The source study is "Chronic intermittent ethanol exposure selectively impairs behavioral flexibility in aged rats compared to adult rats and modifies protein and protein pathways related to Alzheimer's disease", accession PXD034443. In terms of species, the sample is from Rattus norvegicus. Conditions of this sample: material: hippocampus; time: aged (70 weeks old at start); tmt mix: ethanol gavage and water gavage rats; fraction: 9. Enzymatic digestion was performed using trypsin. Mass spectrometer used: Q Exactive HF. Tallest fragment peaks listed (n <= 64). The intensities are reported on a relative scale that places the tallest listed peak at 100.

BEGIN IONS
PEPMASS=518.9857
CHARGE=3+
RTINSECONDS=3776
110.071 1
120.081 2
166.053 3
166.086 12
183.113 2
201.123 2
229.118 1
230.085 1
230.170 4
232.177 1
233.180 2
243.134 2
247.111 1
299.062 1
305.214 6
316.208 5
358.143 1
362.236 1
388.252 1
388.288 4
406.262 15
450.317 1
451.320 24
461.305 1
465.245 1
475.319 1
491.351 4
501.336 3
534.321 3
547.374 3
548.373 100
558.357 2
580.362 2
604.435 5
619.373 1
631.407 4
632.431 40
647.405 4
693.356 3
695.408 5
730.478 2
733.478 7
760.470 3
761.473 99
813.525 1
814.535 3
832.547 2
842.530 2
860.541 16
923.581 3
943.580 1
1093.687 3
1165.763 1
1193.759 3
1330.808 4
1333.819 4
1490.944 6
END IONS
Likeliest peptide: [TMTpro]-TLIEVM[Oxidation]PK[TMTpro]
Confidence in the match: 0.99
Could also be: -
PTMs: a TMTpro tag on the N-terminus, oxidation on M6 and a TMTpro tag on K8; Chemical formula: C58[13C]14H125N11[15N]4O19S; Calculated monoisotopic mass: 1553.9348 Da; Bond coverage: 6 of 7; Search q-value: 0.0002
Peak assignments: y2 (548.37); b4 (761.47); b3 (632.43); y1 (451.32); b5 (860.54); b1 (406.26); a4 (733.48); intact tag (305.21); y3 (695.41); a3 (604.44); a2 (491.35); y3-CH4SO (631.41); b2-H2O (501.34); b5-H2O (842.53); a5 (832.55); int. IE (243.13); y4-CH4SO (730.48); int. EV-CO (201.12); int. EV (229.12); int. VM[Oxidation] (247.11); b6-CH4SO (943.58)